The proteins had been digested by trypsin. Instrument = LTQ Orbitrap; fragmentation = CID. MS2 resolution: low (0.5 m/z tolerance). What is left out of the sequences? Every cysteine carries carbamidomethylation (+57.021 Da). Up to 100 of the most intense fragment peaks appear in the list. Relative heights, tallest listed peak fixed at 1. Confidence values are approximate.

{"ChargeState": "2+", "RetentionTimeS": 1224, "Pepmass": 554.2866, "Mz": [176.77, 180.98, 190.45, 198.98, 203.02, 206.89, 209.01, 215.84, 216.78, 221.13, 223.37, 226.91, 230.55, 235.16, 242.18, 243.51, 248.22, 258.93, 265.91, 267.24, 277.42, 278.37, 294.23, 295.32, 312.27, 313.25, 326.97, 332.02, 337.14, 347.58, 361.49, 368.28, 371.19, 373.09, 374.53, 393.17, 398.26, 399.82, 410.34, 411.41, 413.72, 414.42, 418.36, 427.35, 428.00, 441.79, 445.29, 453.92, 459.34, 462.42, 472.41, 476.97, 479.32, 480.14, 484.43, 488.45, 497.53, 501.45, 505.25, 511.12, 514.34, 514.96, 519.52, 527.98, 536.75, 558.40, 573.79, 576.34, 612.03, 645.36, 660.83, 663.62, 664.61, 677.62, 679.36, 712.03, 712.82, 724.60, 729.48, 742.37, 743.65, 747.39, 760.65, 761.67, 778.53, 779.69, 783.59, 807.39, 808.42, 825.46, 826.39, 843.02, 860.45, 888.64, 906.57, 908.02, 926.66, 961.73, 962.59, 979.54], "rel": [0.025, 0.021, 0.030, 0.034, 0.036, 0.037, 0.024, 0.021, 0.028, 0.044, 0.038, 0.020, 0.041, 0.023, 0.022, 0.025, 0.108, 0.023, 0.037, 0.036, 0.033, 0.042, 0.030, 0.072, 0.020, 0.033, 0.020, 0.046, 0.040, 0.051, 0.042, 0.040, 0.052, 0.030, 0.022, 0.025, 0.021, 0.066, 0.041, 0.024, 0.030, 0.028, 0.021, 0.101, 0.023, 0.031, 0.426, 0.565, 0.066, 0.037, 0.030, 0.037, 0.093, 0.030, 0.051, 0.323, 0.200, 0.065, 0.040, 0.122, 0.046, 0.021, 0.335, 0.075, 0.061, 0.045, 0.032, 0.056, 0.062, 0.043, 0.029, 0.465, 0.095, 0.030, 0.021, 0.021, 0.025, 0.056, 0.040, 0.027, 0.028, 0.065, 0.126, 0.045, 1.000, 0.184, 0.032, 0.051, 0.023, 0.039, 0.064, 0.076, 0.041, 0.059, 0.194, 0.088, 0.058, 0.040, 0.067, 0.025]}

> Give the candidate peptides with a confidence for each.
NSKDSNTLTK
Reliability: very high

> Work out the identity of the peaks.
248.22 is y2 | 462.42 is y4 | 576.34 is y5 | 663.62 is y6 | 778.53 is y7 | 906.57 is y8 | 453.92 is y8 2+ | 497.53 is y9 2+ | 445.29 is b4 | 747.39 is b7 | 860.45 is b8 | 558.40 is y5-H2O | 488.45 is y9-H2O 2+ | 312.27 is b3-H2O | 313.25 is b3-NH3 | 427.35 is b4-H2O | 514.34 is b5-H2O | 729.48 is b7-H2O | 664.61 is y6 isotope | 779.69 is y7 isotope

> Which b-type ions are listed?
b4, b7 and b8.